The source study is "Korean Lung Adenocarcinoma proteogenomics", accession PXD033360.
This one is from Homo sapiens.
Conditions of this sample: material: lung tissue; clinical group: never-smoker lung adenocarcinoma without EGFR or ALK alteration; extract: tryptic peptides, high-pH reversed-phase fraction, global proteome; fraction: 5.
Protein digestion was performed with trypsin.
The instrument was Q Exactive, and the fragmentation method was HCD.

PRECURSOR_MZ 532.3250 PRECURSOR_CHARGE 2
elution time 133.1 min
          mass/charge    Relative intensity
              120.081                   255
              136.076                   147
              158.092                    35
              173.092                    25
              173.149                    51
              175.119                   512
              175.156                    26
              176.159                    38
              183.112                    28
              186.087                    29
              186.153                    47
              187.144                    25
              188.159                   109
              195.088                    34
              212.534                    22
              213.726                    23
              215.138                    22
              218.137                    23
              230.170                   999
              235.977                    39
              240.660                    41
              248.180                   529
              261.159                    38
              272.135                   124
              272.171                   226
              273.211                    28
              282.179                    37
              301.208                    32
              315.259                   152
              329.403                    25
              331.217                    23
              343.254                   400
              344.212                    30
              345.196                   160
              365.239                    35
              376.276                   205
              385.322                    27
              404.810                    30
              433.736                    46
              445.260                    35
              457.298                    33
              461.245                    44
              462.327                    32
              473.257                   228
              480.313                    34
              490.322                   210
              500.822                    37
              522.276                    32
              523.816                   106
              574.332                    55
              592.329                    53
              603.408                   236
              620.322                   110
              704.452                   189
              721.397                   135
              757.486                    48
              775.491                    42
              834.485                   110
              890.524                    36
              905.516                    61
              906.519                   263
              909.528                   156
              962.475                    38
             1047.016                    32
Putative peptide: (tmt)-LFLTANR
Estimated probability: 99%
Modified residues: a TMT 6/10/11-plex tag on the N-terminus
Molecular formula: C46[13C]4H83N12[15N]O12
Error: -3.2 ppm
Cleavages seen: 6 of 6
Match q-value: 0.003
From protein: F-box/LRR-repeat protein 4 (FBXL4, Q9UKA2)
Position in protein: 538-544
Protein's organism: Homo sapiens
Neutral mass: 1062.635 Da
Stretches of unproven order: none
Annotated peaks:
120.081 immonium F
158.092 y1-NH3
175.119 y1
230.170 intact tag
272.135 y2-NH3
315.259 a1
343.254 b1
461.245 y4
462.327 a2
490.322 b2
523.816 p-NH3 2+
574.332 y5
603.408 b3
704.452 b4
721.397 y6
757.486 b5-H2O
775.491 b5